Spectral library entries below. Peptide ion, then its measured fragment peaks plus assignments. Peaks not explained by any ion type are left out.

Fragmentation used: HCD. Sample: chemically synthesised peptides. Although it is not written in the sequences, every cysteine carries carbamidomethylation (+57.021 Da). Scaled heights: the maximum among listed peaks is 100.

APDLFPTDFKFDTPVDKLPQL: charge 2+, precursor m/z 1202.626
226.119 6 int(PQ)
357.213 96 y(3)
397.209 5 b(4)
470.296 13 y(4)
544.277 30 b(5)
598.392 24 y(5)
713.419 5 y(6)
857.406 27 b(8)
909.539 14 y(8)
930.995 20 y(16)²⁺
967.972 12 b(17)²⁺
1004.513 10 y(17)²⁺
1010.590 24 y(9)
1015.521 7 b(18)-H2O²⁺
1016.007 5 b(18)-NH3²⁺
1024.522 91 b(18)²⁺
1061.070 26 y(18)²⁺
1061.567 38 y(18)²⁺+i
1073.057 9 b(19)²⁺
1118.590 41 y(19)²⁺
1125.615 4 y(10)
1132.569 4 b(10)
1137.090 26 b(20)²⁺
1193.632 62 parent-H2O²⁺
1194.122 100 parent-NH3²⁺
1272.681 6 y(11)
1394.670 17 b(12)
1400.794 5 y(12)
1495.706 8 b(13)
1547.864 16 y(13)
1806.875 11 b(16)
1860.983 13 y(16)
Confidence: 0.99

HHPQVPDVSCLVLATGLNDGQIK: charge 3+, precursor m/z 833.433
110.071 32 imm H
129.102 43 y(1)-H2O
133.043 43 imm C(cam)
147.113 24 y(1)
185.165 20 int(LV-CO)
186.087 14 int(GQ)
213.087 25 int(PD)
213.159 13 int(LV)
226.118 30 int(PQ)
228.134 41 int(QV)
260.195 15 y(2)
275.125 89 b(2)
312.155 25 int(VPD)
325.188 26 int(PQV)
406.196 42 b(7)²⁺
415.158 12 int(NDGQ)
445.277 62 y(4)
455.730 56 b(8)²⁺
490.241 30 b(9)-H2O²⁺
499.246 21 b(9)²⁺
500.237 16 b(4)
560.305 23 y(5)
570.251 48 b(10)-H2O²⁺
579.261 41 b(10)²⁺
599.304 100 b(5)
635.803 28 b(11)²⁺
636.309 33 b(11)²⁺+i
674.346 34 y(6)
685.331 25 b(12)²⁺
787.430 18 y(7)
811.385 44 b(7)
844.450 58 y(8)
910.460 29 b(8)
945.502 57 y(9)
979.467 32 b(9)-H2O
997.478 19 b(9)
1016.539 48 y(10)
1129.623 35 y(11)
1157.509 28 b(10)
1270.596 19 b(11)
Confidence: 0.99

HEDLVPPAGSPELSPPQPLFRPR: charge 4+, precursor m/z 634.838
110.071 11 imm H
120.081 3 imm F
169.097 3 int(PA)
199.108 9 int(PE-CO)
226.119 5 int(PQ)
227.103 18 int(PE)
266.149 7 int(PPA)
267.109 8 b(2)
313.150 5 int(PAGS)
323.171 14 int(PPQ)
340.187 6 int(PEL)
346.174 8 b(6)²⁺
364.125 3 b(3)-H2O
382.136 10 b(3)
394.701 3 b(7)²⁺
410.203 19 int(SPPQ)
427.218 4 int(SPEL)
467.226 6 a(4)
495.220 32 b(4)
505.801 6 y(8)²⁺
511.956 21 y(13)³⁺
545.811 8 y(9)-NH3²⁺
554.325 58 y(9)²⁺
566.292 17 a(5)
576.276 4 b(5)-H2O
594.288 100 b(5)
597.841 43 y(10)²⁺
616.005 10 y(17)³⁺
648.355 45 y(18)³⁺
648.689 64 y(18)³⁺+i
654.383 45 y(11)²⁺
691.339 5 b(6)
718.905 26 y(12)²⁺
758.919 3 y(13)-NH3²⁺
767.430 65 y(13)²⁺
785.476 7 y(6)
810.948 5 y(14)²⁺
830.457 4 y(15)-H2O²⁺
830.949 3 y(15)-NH3²⁺
839.457 20 y(15)²⁺
865.968 3 y(16)-H2O²⁺
866.465 4 y(16)-NH3²⁺
874.980 14 y(16)²⁺
914.496 9 y(17)-H2O²⁺
916.449 5 b(9)
923.503 31 y(17)²⁺
972.031 5 y(18)²⁺
1003.485 8 b(10)
1010.592 3 y(8)
1090.614 3 y(9)-NH3
Confidence: 0.99

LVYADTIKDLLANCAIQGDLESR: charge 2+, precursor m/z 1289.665
136.076 15 imm Y
175.119 18 y(1)
185.165 15 a(2)
213.160 28 b(2)
262.151 43 y(2)
288.120 7 int(ADT)
350.135 23 int(YAD)
376.223 24 b(3)
391.191 10 y(3)
447.262 10 b(4)
449.201 8 int(VYAD)
451.183 13 int(YADT)
470.297 7 int(IKDL)
504.278 64 y(4)
562.285 15 b(5)
619.302 11 y(5)
645.324 37 b(6)-H2O
663.334 41 b(6)
676.327 44 y(6)
758.408 25 b(7)-H2O
776.422 15 b(7)
787.362 7 y(7)-NH3
804.385 46 y(7)
901.958 23 y(16)²⁺
917.467 22 y(8)
958.502 9 y(17)²⁺
988.507 24 y(9)
1009.026 19 y(18)²⁺
1019.542 48 b(9)
1066.540 7 y(19)²⁺
1102.055 8 y(20)²⁺
1104.627 10 a(10)
1132.624 35 b(10)
1148.541 29 y(10)
1183.595 23 y(21)²⁺
1262.580 59 y(11)
1280.654 22 parent-H2O²⁺
1281.155 43 parent-NH3²⁺
1333.616 100 y(12)
1446.701 55 y(13)
1559.790 36 y(14)
1674.812 55 y(15)
1802.911 41 y(16)
Confidence: 0.99

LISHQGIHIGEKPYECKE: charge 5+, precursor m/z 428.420
110.072 26 imm H
130.050 7 y(1)-H2O
148.061 26 y(1)
199.181 100 a(2)
226.137 8 b(4)²⁺
227.175 15 b(2)
413.176 30 y(6)²⁺
418.202 13 y(10)³⁺
436.186 13 y(3)
443.748 15 b(8)²⁺
463.887 26 y(11)³⁺
477.225 9 y(7)²⁺
520.590 21 y(13)³⁺
563.276 30 y(14)³⁺
565.228 10 y(4)
570.256 80 y(9)²⁺
608.962 57 y(15)³⁺
626.798 55 y(10)²⁺
636.347 8 b(6)
637.972 88 y(16)³⁺
695.327 10 y(11)²⁺
749.431 7 b(7)
780.382 8 y(13)²⁺
825.345 26 y(6)
Confidence: 0.99